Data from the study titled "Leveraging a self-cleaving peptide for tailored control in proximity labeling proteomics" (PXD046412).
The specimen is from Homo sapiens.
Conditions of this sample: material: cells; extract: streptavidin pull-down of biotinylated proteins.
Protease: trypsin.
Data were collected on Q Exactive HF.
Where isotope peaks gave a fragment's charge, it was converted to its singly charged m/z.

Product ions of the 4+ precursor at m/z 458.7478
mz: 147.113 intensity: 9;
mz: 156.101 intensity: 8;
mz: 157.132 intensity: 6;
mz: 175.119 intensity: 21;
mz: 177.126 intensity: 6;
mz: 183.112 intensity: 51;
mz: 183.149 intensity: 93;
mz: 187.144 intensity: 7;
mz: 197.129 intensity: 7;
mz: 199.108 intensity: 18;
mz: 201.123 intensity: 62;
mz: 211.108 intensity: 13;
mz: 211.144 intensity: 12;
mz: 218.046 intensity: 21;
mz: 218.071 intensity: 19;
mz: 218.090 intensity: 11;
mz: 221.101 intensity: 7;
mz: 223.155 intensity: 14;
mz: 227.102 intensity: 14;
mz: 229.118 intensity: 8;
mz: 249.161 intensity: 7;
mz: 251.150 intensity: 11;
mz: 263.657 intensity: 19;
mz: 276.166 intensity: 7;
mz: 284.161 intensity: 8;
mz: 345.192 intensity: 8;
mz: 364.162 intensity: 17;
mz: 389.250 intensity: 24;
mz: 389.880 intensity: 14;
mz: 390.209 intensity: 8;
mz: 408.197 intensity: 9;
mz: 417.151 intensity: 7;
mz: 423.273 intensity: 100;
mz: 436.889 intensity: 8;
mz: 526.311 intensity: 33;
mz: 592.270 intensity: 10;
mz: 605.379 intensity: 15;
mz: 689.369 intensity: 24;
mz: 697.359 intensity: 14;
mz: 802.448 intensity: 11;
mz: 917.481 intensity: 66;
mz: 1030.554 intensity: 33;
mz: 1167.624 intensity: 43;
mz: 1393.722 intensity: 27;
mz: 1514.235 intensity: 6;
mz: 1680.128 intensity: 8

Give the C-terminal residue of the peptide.
The residue is arginine (R).

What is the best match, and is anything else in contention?
EVPIPEHIDIYHLTR - 0.99

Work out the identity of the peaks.
- y1, 175.119
- y2, 276.166
- y3, 389.250
- y4, 526.311
- y4++, 263.657
- y5, 689.369
- y5++, 345.192
- y6, 802.448
- y7, 917.481
- y8, 1030.554
- y9, 1167.624
- y9+++, 389.880
- y11, 1393.722
- y11++, 697.359
- b2, 229.118
- b2-H2O, 211.108
- a2, 201.123
- internal PI-CO, 183.149
- internal VP, 197.129
- internal PE-CO, 199.108
- internal PI, 211.144
- internal HI-CO, 223.155
- internal PE, 227.102
- internal HI, 251.150
- internal PEH, 364.162
- internal PEHID, 592.270

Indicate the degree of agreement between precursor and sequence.
-0.4 ppm, based on a calculated m/z of 458.7480.

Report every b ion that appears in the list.
b2.

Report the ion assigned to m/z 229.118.
At m/z 229.118 the ion is b2, which denotes the first 2 residues (EV), charge 1+.

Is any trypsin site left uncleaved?
None were missed.